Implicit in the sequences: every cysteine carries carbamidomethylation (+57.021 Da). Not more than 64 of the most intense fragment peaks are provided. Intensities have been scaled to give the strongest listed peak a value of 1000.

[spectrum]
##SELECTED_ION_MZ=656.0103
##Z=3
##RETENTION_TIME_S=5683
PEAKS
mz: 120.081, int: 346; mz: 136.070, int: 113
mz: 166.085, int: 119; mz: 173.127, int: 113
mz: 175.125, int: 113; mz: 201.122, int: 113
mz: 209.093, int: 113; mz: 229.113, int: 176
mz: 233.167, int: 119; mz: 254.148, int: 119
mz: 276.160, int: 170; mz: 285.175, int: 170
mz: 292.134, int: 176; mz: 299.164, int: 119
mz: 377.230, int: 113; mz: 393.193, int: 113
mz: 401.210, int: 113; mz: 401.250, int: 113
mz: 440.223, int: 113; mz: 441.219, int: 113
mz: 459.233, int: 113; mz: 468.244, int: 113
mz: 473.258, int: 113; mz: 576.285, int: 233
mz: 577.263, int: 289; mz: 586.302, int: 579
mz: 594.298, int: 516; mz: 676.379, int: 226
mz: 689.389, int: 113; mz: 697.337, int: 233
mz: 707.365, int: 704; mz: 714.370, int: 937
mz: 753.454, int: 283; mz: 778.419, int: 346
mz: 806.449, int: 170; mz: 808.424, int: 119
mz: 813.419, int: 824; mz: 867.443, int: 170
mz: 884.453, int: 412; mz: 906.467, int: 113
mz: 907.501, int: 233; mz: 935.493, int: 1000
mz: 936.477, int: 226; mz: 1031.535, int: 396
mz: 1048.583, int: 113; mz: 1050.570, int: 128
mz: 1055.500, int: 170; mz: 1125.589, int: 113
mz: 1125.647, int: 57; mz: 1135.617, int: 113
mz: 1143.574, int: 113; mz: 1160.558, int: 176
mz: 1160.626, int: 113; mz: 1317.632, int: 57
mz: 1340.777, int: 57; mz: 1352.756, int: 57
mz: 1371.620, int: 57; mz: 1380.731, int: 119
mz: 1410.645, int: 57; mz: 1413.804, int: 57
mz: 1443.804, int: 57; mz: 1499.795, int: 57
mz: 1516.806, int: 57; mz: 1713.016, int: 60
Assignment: QRPPDLVEFAVQYFTR [probable, 90%]
Molecular formula: C91H136N24O25
Calculated mass: 1965.0108 Da
Intensity explained: 52%
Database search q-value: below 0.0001
Order not fixed by the main ion series: Q1-D5, L6-V7, Y13-R16
Peak identities: 586.30 -> y4+; 714.37 -> y5+; 813.42 -> y6+; 884.45 -> y7+; 1031.54 -> y8+; 1160.56 -> y9+; 594.30 -> b5+; 806.45 -> b7+; 935.49 -> b8+; 468.24 -> b8++; 1380.73 -> b12+; 697.34 -> y5-NH3+; 867.44 -> y7-NH3+; 576.29 -> b5-H2O+; 577.26 -> b5-NH3+; 907.50 -> a8+; 120.08 -> F immonium

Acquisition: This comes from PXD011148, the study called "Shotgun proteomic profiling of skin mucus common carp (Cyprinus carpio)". Taxon: Cyprinus carpio. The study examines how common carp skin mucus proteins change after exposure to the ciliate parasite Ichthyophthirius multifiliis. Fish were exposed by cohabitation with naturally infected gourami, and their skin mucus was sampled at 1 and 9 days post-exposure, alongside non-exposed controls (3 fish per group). Recorded for this sample: material: skin mucus; treatment: Ichthyophthirius multifiliis exposure by cohabitation; time: 9 days post-exposure; group: exposed 9 days. Protein cleavage by trypsin. The peptides were measured on TripleTOF 5600.